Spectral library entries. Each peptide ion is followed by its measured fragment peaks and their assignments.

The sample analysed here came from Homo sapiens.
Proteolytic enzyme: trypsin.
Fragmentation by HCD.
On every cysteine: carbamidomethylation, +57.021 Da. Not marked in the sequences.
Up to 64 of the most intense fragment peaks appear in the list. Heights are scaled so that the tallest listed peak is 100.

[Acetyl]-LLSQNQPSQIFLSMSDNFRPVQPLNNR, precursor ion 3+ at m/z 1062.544
1) mz = 127.039 | RelativeIntensity = 2.6
2) mz = 138.055 | RelativeIntensity = 5.9
3) mz = 145.050 | RelativeIntensity = 5.1
4) mz = 163.060 | RelativeIntensity = 7.0
5) mz = 168.066 | RelativeIntensity = 2.3
6) mz = 204.087 | RelativeIntensity = 6.4
7) mz = 216.098 | RelativeIntensity = 8.6 | assignment = internal SQ
8) mz = 243.109 | RelativeIntensity = 5.9 | assignment = internal QN
9) mz = 251.151 | RelativeIntensity = 6.5
10) mz = 269.187 | RelativeIntensity = 14.1 | assignment = b2
11) mz = 311.170 | RelativeIntensity = 4.2
12) mz = 330.141 | RelativeIntensity = 6.6 | assignment = internal SQN
13) mz = 338.208 | RelativeIntensity = 5.3 | assignment = b3-H2O
14) mz = 356.219 | RelativeIntensity = 4.5 | assignment = b3
15) mz = 371.170 | RelativeIntensity = 2.0 | assignment = internal QNQ
16) mz = 441.173 | RelativeIntensity = 2.4
17) mz = 458.200 | RelativeIntensity = 2.6 | assignment = internal SQNQ
18) mz = 571.286 | RelativeIntensity = 2.5
19) mz = 613.344 | RelativeIntensity = 2.3 | assignment = y5
20) mz = 677.870 | RelativeIntensity = 4.6 | assignment = y11 2+
21) mz = 726.386 | RelativeIntensity = 10.7 | assignment = b6
22) mz = 727.381 | RelativeIntensity = 4.5
23) mz = 778.904 | RelativeIntensity = 2.1 | assignment = y13 2+
24) mz = 822.059 | RelativeIntensity = 2.0
25) mz = 843.508 | RelativeIntensity = 5.6
26) mz = 887.936 | RelativeIntensity = 10.9 | assignment = y15 2+
27) mz = 937.526 | RelativeIntensity = 4.6 | assignment = y8
28) mz = 938.487 | RelativeIntensity = 5.9
29) mz = 938.808 | RelativeIntensity = 2.4
30) mz = 944.480 | RelativeIntensity = 7.1 | assignment = y16 2+
31) mz = 1004.974 | RelativeIntensity = 2.2
32) mz = 1005.171 | RelativeIntensity = 1.9
33) mz = 1018.018 | RelativeIntensity = 18.9 | assignment = y17 2+
34) mz = 1074.559 | RelativeIntensity = 11.2 | assignment = y18 2+
35) mz = 1075.540 | RelativeIntensity = 5.3
36) mz = 1138.581 | RelativeIntensity = 5.4 | assignment = y19 2+
37) mz = 1182.089 | RelativeIntensity = 7.1 | assignment = y20 2+
38) mz = 1182.625 | RelativeIntensity = 8.0
39) mz = 1213.102 | RelativeIntensity = 4.4
40) mz = 1213.615 | RelativeIntensity = 7.1
41) mz = 1215.080 | RelativeIntensity = 6.4
42) mz = 1219.336 | RelativeIntensity = 4.8
43) mz = 1219.581 | RelativeIntensity = 7.2
44) mz = 1222.128 | RelativeIntensity = 4.2 | assignment = y21-NH3 2+
45) mz = 1222.611 | RelativeIntensity = 5.2
46) mz = 1230.636 | RelativeIntensity = 100.0 | assignment = y21 2+
47) mz = 1266.103 | RelativeIntensity = 2.5
48) mz = 1285.663 | RelativeIntensity = 2.6 | assignment = y22-H2O 2+
49) mz = 1286.142 | RelativeIntensity = 6.0 | assignment = y22-NH3 2+
50) mz = 1294.664 | RelativeIntensity = 9.9 | assignment = y22 2+
51) mz = 1334.660 | RelativeIntensity = 5.0
52) mz = 1343.183 | RelativeIntensity = 4.5 | assignment = y23-NH3 2+
53) mz = 1351.687 | RelativeIntensity = 21.3 | assignment = y23 2+
54) mz = 1354.751 | RelativeIntensity = 2.0 | assignment = y11
55) mz = 1407.207 | RelativeIntensity = 4.2 | assignment = y24-NH3 2+
56) mz = 1407.690 | RelativeIntensity = 6.6
57) mz = 1415.708 | RelativeIntensity = 2.3 | assignment = y24 2+
58) mz = 1416.214 | RelativeIntensity = 7.3 | assignment = y24 2+ isotope
59) mz = 1442.693 | RelativeIntensity = 2.3
60) mz = 1450.728 | RelativeIntensity = 2.0 | assignment = y25-NH3 2+
61) mz = 1451.211 | RelativeIntensity = 5.1
62) mz = 1459.218 | RelativeIntensity = 6.2 | assignment = y25 2+
63) mz = 1464.708 | RelativeIntensity = 4.4
64) mz = 1542.711 | RelativeIntensity = 3.0
P(correct): 99%

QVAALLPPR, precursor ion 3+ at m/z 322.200
1) mz = 112.087 | RelativeIntensity = 1.6 | assignment = imm(R-NH3)
2) mz = 114.103 | RelativeIntensity = 1.7
3) mz = 115.087 | RelativeIntensity = 1.6
4) mz = 116.071 | RelativeIntensity = 2.5
5) mz = 126.055 | RelativeIntensity = 1.3
6) mz = 130.098 | RelativeIntensity = 1.3
7) mz = 140.082 | RelativeIntensity = 1.8
8) mz = 149.024 | RelativeIntensity = 1.7
9) mz = 157.109 | RelativeIntensity = 1.8 | assignment = y1-H2O
10) mz = 157.134 | RelativeIntensity = 1.1
11) mz = 158.093 | RelativeIntensity = 3.9 | assignment = y1-NH3
12) mz = 171.114 | RelativeIntensity = 3.0 | assignment = internal VA
13) mz = 175.120 | RelativeIntensity = 44.8 | assignment = y1
14) mz = 182.130 | RelativeIntensity = 4.2
15) mz = 183.114 | RelativeIntensity = 4.2
16) mz = 185.117 | RelativeIntensity = 18.5 | assignment = y3 2+
17) mz = 195.114 | RelativeIntensity = 1.5 | assignment = internal PP
18) mz = 197.130 | RelativeIntensity = 1.3
19) mz = 200.140 | RelativeIntensity = 7.3 | assignment = a2
20) mz = 210.125 | RelativeIntensity = 3.1 | assignment = b2-H2O
21) mz = 211.109 | RelativeIntensity = 1.8 | assignment = b2-NH3
22) mz = 211.145 | RelativeIntensity = 1.6 | assignment = internal LP
23) mz = 212.140 | RelativeIntensity = 4.6
24) mz = 228.135 | RelativeIntensity = 8.1 | assignment = b2
25) mz = 242.151 | RelativeIntensity = 11.5 | assignment = internal VAA
26) mz = 254.161 | RelativeIntensity = 1.8 | assignment = y2-H2O
27) mz = 255.146 | RelativeIntensity = 7.4 | assignment = y2-NH3
28) mz = 256.168 | RelativeIntensity = 4.0 | assignment = internal AAL
29) mz = 268.204 | RelativeIntensity = 1.1
30) mz = 272.173 | RelativeIntensity = 32.5 | assignment = y2
31) mz = 273.173 | RelativeIntensity = 3.0
32) mz = 281.163 | RelativeIntensity = 4.5 | assignment = b3-H2O
33) mz = 282.146 | RelativeIntensity = 15.5 | assignment = b3-NH3
34) mz = 296.199 | RelativeIntensity = 1.5
35) mz = 299.063 | RelativeIntensity = 1.2
36) mz = 299.173 | RelativeIntensity = 10.1 | assignment = b3
37) mz = 309.194 | RelativeIntensity = 3.1
38) mz = 310.213 | RelativeIntensity = 1.6
39) mz = 313.189 | RelativeIntensity = 4.2
40) mz = 324.201 | RelativeIntensity = 1.3
41) mz = 325.188 | RelativeIntensity = 5.8
42) mz = 327.204 | RelativeIntensity = 1.0
43) mz = 327.241 | RelativeIntensity = 2.8
44) mz = 333.205 | RelativeIntensity = 1.7
45) mz = 341.221 | RelativeIntensity = 1.1
46) mz = 342.217 | RelativeIntensity = 1.6
47) mz = 351.215 | RelativeIntensity = 10.2 | assignment = y3-H2O
48) mz = 352.199 | RelativeIntensity = 24.6 | assignment = b4-H2O
49) mz = 353.181 | RelativeIntensity = 14.1 | assignment = b4-NH3
50) mz = 355.235 | RelativeIntensity = 4.0 | assignment = internal VAAL
51) mz = 367.235 | RelativeIntensity = 1.5
52) mz = 369.226 | RelativeIntensity = 100.0 | assignment = y3
53) mz = 370.216 | RelativeIntensity = 21.8
54) mz = 371.212 | RelativeIntensity = 4.3
55) mz = 372.264 | RelativeIntensity = 2.0
56) mz = 384.225 | RelativeIntensity = 5.9
57) mz = 412.259 | RelativeIntensity = 3.4
58) mz = 437.289 | RelativeIntensity = 2.5
59) mz = 438.274 | RelativeIntensity = 4.7
60) mz = 455.300 | RelativeIntensity = 5.8 | assignment = a5
61) mz = 465.283 | RelativeIntensity = 8.3 | assignment = b5-H2O
62) mz = 466.276 | RelativeIntensity = 3.5
63) mz = 482.311 | RelativeIntensity = 5.2 | assignment = y4
64) mz = 483.295 | RelativeIntensity = 11.4 | assignment = b5
P(correct): 90%

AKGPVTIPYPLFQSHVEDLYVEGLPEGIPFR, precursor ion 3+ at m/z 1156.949
1) mz = 110.072 | RelativeIntensity = 12.9 | assignment = imm(H)
2) mz = 129.102 | RelativeIntensity = 33.1
3) mz = 138.055 | RelativeIntensity = 11.8
4) mz = 168.066 | RelativeIntensity = 7.3
5) mz = 175.119 | RelativeIntensity = 7.5 | assignment = y1
6) mz = 200.139 | RelativeIntensity = 7.8 | assignment = b2
7) mz = 204.086 | RelativeIntensity = 10.7
8) mz = 254.150 | RelativeIntensity = 7.4 | assignment = internal GPV
9) mz = 337.186 | RelativeIntensity = 9.6 | assignment = b4-NH3
10) mz = 355.197 | RelativeIntensity = 7.7 | assignment = internal GPVT
11) mz = 410.241 | RelativeIntensity = 7.1
12) mz = 419.240 | RelativeIntensity = 28.7 | assignment = y3
13) mz = 440.287 | RelativeIntensity = 7.2
14) mz = 450.270 | RelativeIntensity = 13.8
15) mz = 453.282 | RelativeIntensity = 9.4 | assignment = b5
16) mz = 468.281 | RelativeIntensity = 9.0
17) mz = 554.333 | RelativeIntensity = 10.4 | assignment = b6
18) mz = 589.346 | RelativeIntensity = 12.9 | assignment = y5
19) mz = 624.372 | RelativeIntensity = 7.2
20) mz = 649.404 | RelativeIntensity = 13.3 | assignment = b7-H2O
21) mz = 667.413 | RelativeIntensity = 47.5 | assignment = b7
22) mz = 753.387 | RelativeIntensity = 9.2
23) mz = 804.944 | RelativeIntensity = 7.6
24) mz = 810.434 | RelativeIntensity = 7.0 | assignment = b15-NH3 2+
25) mz = 815.442 | RelativeIntensity = 55.7 | assignment = y7
26) mz = 817.439 | RelativeIntensity = 7.2
27) mz = 868.479 | RelativeIntensity = 10.2 | assignment = b16 2+
28) mz = 927.525 | RelativeIntensity = 8.2 | assignment = b9
29) mz = 928.521 | RelativeIntensity = 9.7 | assignment = y8
30) mz = 933.493 | RelativeIntensity = 8.1
31) mz = 985.544 | RelativeIntensity = 30.2 | assignment = y9
32) mz = 990.513 | RelativeIntensity = 11.7 | assignment = b18 2+
33) mz = 1047.063 | RelativeIntensity = 11.6 | assignment = b19 2+
34) mz = 1048.048 | RelativeIntensity = 9.4
35) mz = 1114.589 | RelativeIntensity = 31.8 | assignment = y10
36) mz = 1128.587 | RelativeIntensity = 10.0 | assignment = b20 2+
37) mz = 1129.091 | RelativeIntensity = 16.3 | assignment = b20 2+ isotope
38) mz = 1178.629 | RelativeIntensity = 12.4
39) mz = 1213.649 | RelativeIntensity = 25.2 | assignment = y11
40) mz = 1215.649 | RelativeIntensity = 7.1
41) mz = 1242.624 | RelativeIntensity = 7.7
42) mz = 1243.149 | RelativeIntensity = 14.4
43) mz = 1243.629 | RelativeIntensity = 8.5
44) mz = 1271.665 | RelativeIntensity = 19.7 | assignment = y22 2+
45) mz = 1273.132 | RelativeIntensity = 10.3
46) mz = 1313.628 | RelativeIntensity = 7.1
47) mz = 1327.682 | RelativeIntensity = 7.5 | assignment = b24 2+
48) mz = 1328.202 | RelativeIntensity = 13.6
49) mz = 1329.183 | RelativeIntensity = 8.3
50) mz = 1376.722 | RelativeIntensity = 27.3 | assignment = y12
51) mz = 1378.720 | RelativeIntensity = 7.6
52) mz = 1401.698 | RelativeIntensity = 48.6 | assignment = y24 2+
53) mz = 1402.199 | RelativeIntensity = 100.0 | assignment = y24 2+ isotope
54) mz = 1458.751 | RelativeIntensity = 13.9
55) mz = 1489.810 | RelativeIntensity = 13.3 | assignment = y13
56) mz = 1491.791 | RelativeIntensity = 7.0
57) mz = 1509.292 | RelativeIntensity = 11.1
58) mz = 1509.766 | RelativeIntensity = 13.5
59) mz = 1604.857 | RelativeIntensity = 10.7
60) mz = 1635.821 | RelativeIntensity = 14.2
61) mz = 1733.874 | RelativeIntensity = 17.1 | assignment = y15
62) mz = 1832.918 | RelativeIntensity = 8.4
63) mz = 1833.960 | RelativeIntensity = 12.0
64) mz = 1834.908 | RelativeIntensity = 7.0
P(correct): 99%

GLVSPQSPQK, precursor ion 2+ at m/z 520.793
1) mz = 129.103 | RelativeIntensity = 2.6 | assignment = y1-H2O
2) mz = 130.087 | RelativeIntensity = 1.1 | assignment = y1-NH3
3) mz = 143.119 | RelativeIntensity = 43.3 | assignment = a2
4) mz = 147.114 | RelativeIntensity = 3.5 | assignment = y1
5) mz = 149.046 | RelativeIntensity = 16.1
6) mz = 150.046 | RelativeIntensity = 3.5
7) mz = 151.042 | RelativeIntensity = 1.2
8) mz = 159.113 | RelativeIntensity = 8.0 | assignment = internal VS-CO
9) mz = 167.056 | RelativeIntensity = 5.5
10) mz = 168.057 | RelativeIntensity = 1.1
11) mz = 171.114 | RelativeIntensity = 39.4 | assignment = b2
12) mz = 187.109 | RelativeIntensity = 25.0 | assignment = internal VS
13) mz = 197.167 | RelativeIntensity = 2.1
14) mz = 213.125 | RelativeIntensity = 2.3
15) mz = 221.085 | RelativeIntensity = 4.7
16) mz = 223.065 | RelativeIntensity = 4.1
17) mz = 223.084 | RelativeIntensity = 1.0
18) mz = 224.065 | RelativeIntensity = 1.1
19) mz = 225.043 | RelativeIntensity = 1.3
20) mz = 225.161 | RelativeIntensity = 22.2
21) mz = 226.120 | RelativeIntensity = 3.8 | assignment = internal PQ
22) mz = 239.096 | RelativeIntensity = 4.4
23) mz = 240.096 | RelativeIntensity = 2.8
24) mz = 258.147 | RelativeIntensity = 4.5 | assignment = y2-NH3
25) mz = 270.182 | RelativeIntensity = 25.5 | assignment = b3
26) mz = 281.052 | RelativeIntensity = 26.3
27) mz = 283.051 | RelativeIntensity = 11.1
28) mz = 284.032 | RelativeIntensity = 1.0
29) mz = 299.028 | RelativeIntensity = 1.2
30) mz = 299.063 | RelativeIntensity = 63.8
31) mz = 300.064 | RelativeIntensity = 63.8
32) mz = 301.061 | RelativeIntensity = 34.6
33) mz = 312.193 | RelativeIntensity = 3.7
34) mz = 329.220 | RelativeIntensity = 3.5 | assignment = a4
35) mz = 339.205 | RelativeIntensity = 4.6 | assignment = b4-H2O
36) mz = 341.020 | RelativeIntensity = 2.3
37) mz = 342.020 | RelativeIntensity = 2.4
38) mz = 342.690 | RelativeIntensity = 9.7 | assignment = y6 2+
39) mz = 343.019 | RelativeIntensity = 2.3
40) mz = 344.978 | RelativeIntensity = 5.9
41) mz = 345.978 | RelativeIntensity = 7.3
42) mz = 346.976 | RelativeIntensity = 4.0
43) mz = 354.218 | RelativeIntensity = 1.1 | assignment = y3-H2O
44) mz = 357.215 | RelativeIntensity = 14.7 | assignment = b4
45) mz = 359.030 | RelativeIntensity = 5.0
46) mz = 360.031 | RelativeIntensity = 6.1
47) mz = 361.028 | RelativeIntensity = 4.4
48) mz = 372.226 | RelativeIntensity = 13.9 | assignment = y3
49) mz = 386.208 | RelativeIntensity = 2.1 | assignment = y7 2+
50) mz = 415.039 | RelativeIntensity = 7.6
51) mz = 416.039 | RelativeIntensity = 22.8
52) mz = 417.037 | RelativeIntensity = 14.9
53) mz = 435.743 | RelativeIntensity = 2.1 | assignment = y8 2+
54) mz = 441.250 | RelativeIntensity = 1.2 | assignment = y4-H2O
55) mz = 459.259 | RelativeIntensity = 11.7 | assignment = y4
56) mz = 504.108 | RelativeIntensity = 2.2
57) mz = 570.293 | RelativeIntensity = 2.7 | assignment = y5-NH3
58) mz = 587.320 | RelativeIntensity = 5.3 | assignment = y5
59) mz = 666.361 | RelativeIntensity = 2.7 | assignment = y6-H2O
60) mz = 684.371 | RelativeIntensity = 87.2 | assignment = y6
61) mz = 753.393 | RelativeIntensity = 3.8 | assignment = y7-H2O
62) mz = 771.404 | RelativeIntensity = 100.0 | assignment = y7
63) mz = 781.387 | RelativeIntensity = 1.1
64) mz = 870.473 | RelativeIntensity = 25.6 | assignment = y8
P(correct): 99%